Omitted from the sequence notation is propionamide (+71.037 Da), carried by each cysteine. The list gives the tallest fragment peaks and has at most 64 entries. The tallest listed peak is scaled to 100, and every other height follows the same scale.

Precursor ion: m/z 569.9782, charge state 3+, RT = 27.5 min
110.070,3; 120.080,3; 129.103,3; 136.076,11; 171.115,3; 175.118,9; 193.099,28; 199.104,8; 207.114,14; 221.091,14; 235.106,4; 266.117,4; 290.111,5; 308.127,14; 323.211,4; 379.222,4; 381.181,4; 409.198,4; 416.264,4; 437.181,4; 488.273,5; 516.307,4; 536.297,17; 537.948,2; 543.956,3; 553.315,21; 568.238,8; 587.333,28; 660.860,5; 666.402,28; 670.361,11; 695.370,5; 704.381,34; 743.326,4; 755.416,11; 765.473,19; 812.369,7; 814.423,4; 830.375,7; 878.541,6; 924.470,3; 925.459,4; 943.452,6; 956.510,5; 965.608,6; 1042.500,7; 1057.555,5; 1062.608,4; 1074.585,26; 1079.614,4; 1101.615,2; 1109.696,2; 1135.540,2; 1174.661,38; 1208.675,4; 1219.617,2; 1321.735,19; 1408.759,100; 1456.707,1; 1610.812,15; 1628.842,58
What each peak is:
- 110.070: immonium H
- 171.115: a2
- 175.118: y1
- 199.104: b2
- 416.264: y3
- 536.297: y4-NH3
- 553.315: y4
- 666.402: y5
- 670.361: y11^2
- 743.326: b7
- 755.416: y13^2
- 765.473: y6
- 812.369: b8-H2O
- 830.375: b8
- 878.541: y7
- 925.459: b9-H2O
- 943.452: b9
- 965.608: y8
- 1062.608: y9-NH3
- 1079.614: y9
- 1208.675: y10
Likeliest peptide: TPGLMENSLVIHQLR
Estimated probability: 0.99
Mods: none
Calculated monoisotopic mass: 1706.9138 Da
Error: -0.6 ppm
Bond coverage: 11 of 14
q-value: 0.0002
Neutral mass: 1706.913 Da

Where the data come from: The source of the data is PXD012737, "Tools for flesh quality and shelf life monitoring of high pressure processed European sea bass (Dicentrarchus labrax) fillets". The sample was obtained from Dicentrarchus labrax. Recorded for this sample: run type: pooled QC. The protease used was trypsin. MS/MS acquired on TripleTOF 5600.